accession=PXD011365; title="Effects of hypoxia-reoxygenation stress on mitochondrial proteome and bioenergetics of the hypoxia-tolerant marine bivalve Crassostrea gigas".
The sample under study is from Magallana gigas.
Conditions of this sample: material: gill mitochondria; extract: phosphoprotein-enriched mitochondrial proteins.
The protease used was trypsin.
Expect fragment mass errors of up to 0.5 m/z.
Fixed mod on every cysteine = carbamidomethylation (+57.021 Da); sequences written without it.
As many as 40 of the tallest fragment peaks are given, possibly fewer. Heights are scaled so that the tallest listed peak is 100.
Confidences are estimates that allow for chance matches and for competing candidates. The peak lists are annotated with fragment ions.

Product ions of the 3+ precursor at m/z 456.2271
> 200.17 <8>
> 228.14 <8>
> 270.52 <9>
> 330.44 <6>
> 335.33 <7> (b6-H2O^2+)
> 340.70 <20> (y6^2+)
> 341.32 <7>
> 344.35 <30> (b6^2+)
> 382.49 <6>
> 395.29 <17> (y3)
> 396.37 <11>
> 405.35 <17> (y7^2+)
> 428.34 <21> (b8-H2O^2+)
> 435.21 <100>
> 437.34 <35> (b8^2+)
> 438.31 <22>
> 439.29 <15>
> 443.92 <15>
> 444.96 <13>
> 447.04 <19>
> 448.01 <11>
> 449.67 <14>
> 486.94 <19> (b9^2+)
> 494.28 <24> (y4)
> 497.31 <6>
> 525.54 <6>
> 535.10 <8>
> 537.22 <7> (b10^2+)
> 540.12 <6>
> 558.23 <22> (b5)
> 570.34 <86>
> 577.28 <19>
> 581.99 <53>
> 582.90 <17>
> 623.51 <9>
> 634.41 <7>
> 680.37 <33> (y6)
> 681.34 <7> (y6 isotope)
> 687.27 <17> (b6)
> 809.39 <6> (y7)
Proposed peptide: THFTAEGEVTFK - 99%
Elemental formula: C62H91N15O20; Precursor mass error: +2.2 ppm; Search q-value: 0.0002; Neutral mass: 1365.659 Da; Residues whose order the peaks leave open: T1-A5, G7-E8, F11-K12